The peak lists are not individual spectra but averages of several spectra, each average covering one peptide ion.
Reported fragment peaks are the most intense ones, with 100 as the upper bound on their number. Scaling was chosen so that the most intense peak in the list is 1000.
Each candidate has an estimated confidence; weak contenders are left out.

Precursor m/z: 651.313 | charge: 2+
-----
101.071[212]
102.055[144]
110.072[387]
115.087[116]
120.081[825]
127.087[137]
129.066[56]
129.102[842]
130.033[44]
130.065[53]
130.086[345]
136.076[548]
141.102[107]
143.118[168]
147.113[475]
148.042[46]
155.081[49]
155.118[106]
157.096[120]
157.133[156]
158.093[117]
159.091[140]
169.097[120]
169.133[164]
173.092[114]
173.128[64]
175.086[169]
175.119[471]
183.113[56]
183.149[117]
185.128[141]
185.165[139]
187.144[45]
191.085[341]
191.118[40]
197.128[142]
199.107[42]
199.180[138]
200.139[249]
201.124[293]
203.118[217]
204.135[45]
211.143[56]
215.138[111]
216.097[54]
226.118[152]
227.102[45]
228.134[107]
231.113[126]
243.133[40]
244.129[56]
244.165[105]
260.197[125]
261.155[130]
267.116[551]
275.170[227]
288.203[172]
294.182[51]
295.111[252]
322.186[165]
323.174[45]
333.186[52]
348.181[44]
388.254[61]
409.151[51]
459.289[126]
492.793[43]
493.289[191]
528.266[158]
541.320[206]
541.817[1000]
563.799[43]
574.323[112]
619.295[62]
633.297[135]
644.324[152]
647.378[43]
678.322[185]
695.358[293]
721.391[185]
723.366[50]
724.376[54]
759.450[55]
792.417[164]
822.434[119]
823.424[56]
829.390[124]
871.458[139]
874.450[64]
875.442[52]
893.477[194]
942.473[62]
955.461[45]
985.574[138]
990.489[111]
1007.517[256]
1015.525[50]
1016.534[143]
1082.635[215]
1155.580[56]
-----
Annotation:
y1-H2O 129.102
immonium F 120.081
a2 267.116
y1 147.113
y1-NH3 130.086
y2-NH3 201.124
y10 1007.517
b2 295.111
y2-H2O 200.139
y3 275.170
y9 893.477
y7 721.391
y8 792.417
y5 459.289
b2-CH4SO 231.113
y6 574.323
y10-NH3 990.489
y4 388.254
y9-H2O 875.442
b3 409.151
Interpretation: M[Oxidation]FNTAFDALGAK, probability 0.99
Bond coverage: 9 of 11; Protein match: Glutathionyl-hydroquinone reductase YqjG (yqjG, P42620); Position in protein: 155-166

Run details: organism=Escherichia coli. Fragmented by HCD.